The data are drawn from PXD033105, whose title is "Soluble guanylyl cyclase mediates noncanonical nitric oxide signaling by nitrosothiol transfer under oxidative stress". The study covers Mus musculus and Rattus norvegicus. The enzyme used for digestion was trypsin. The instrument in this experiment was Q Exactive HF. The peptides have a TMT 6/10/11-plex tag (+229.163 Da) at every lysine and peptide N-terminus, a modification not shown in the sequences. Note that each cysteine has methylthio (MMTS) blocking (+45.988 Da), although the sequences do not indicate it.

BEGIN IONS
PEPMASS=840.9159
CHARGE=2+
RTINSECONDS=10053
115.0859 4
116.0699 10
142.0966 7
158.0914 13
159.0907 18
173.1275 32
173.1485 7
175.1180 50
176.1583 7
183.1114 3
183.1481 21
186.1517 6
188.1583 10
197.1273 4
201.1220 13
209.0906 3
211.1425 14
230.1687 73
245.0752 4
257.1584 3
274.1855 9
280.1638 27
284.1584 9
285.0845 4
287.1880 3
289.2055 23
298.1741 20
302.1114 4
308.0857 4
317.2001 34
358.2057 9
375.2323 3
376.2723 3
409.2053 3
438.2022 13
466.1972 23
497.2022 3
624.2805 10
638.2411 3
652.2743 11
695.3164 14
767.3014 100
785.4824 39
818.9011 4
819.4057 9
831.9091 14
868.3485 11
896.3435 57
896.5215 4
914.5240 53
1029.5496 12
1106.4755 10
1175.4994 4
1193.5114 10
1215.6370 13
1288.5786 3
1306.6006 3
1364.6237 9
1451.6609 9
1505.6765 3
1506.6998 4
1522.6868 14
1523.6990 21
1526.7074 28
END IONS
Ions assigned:
m/z 175.1180: y1
m/z 274.1855: y2
m/z 375.2323: y3
m/z 785.4824: y7
m/z 914.5240: y8
m/z 1029.5496: y9
m/z 1215.6370: y10
m/z 1364.6237: y11
m/z 317.2001: b1
m/z 466.1972: b2
m/z 652.2743: b3
m/z 767.3014: b4
m/z 896.3435: b5
m/z 1106.4755: b7
m/z 1193.5114: b8
m/z 1306.6006: b9
m/z 1506.6998: b11
m/z 158.0914: y1-NH3
m/z 257.1584: y2-NH3
m/z 358.2057: y3-NH3
m/z 896.5215: y8-H2O
m/z 1175.4994: b8-H2O
m/z 1288.5786: b9-H2O
m/z 289.2055: a1
m/z 438.2022: a2
m/z 624.2805: a3
m/z 868.3485: a5
m/z 831.9091: precursor-H2O^2
m/z 173.1275: LS-CO internal
m/z 183.1114: LS-H2O internal
m/z 183.1481: PL-CO internal
m/z 201.1220: LS internal
m/z 211.1425: PL internal
m/z 245.0752: DE internal
m/z 280.1638: PLS-H2O internal
m/z 298.1741: PLS internal
m/z 302.1114: WD internal
m/z 159.0907: immonium W
m/z 230.1687: cleaved tag
Interpretation: SCWDEPLSITVR - 99%
Formula: C70[13C]4H118N17[15N]O22S2; Precursor mass error: -2.5 ppm; Matched intensity: 80%; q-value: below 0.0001